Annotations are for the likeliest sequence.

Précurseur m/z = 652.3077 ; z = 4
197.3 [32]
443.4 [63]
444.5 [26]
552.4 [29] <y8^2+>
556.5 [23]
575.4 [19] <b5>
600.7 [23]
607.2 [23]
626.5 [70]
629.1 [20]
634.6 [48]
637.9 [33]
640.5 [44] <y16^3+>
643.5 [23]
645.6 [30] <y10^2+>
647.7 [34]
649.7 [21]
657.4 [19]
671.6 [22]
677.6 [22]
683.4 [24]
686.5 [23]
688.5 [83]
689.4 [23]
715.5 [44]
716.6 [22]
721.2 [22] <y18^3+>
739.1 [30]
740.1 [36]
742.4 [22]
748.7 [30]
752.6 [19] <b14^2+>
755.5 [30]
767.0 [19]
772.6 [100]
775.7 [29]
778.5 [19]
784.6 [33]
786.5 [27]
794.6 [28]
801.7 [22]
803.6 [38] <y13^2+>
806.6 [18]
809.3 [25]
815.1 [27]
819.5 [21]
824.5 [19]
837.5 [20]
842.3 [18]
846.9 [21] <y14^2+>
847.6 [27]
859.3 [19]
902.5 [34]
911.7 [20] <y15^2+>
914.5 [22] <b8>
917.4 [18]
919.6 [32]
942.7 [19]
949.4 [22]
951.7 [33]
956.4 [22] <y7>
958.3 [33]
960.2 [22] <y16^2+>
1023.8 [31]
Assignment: TKSEELPESQTSGEFYEKYEPK
Certainty: 90%
Also possible: none in contention
Mods: none | Calculated mass: 2605.2072 Da | Precursor error: -2.1 ppm | Intensity explained: 16% | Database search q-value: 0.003 | Protein: phosphorylase kinase (PHKG1, A0ABM5EMS7) | Residues: 2-23 | Precursor neutral mass: 2605.202 Da | Order not shown by the fragments: T1-E4, Q10-S12, G13-E14, Y16-K22

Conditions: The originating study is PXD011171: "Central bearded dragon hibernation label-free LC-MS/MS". This one is from Pogona vitticeps. Tissue homogenized in RIPA buffer with protease inhibitors, trypsin digestion, nanoLC C18 60 min gradient, Orbitrap Fusion Lumos positive DDA, HCD with ion-trap MS2, label-free quantification, Mascot search. The protease used was trypsin. Data were collected on Orbitrap Fusion Lumos. Fragment masses are of low resolution, good to about 0.5 m/z.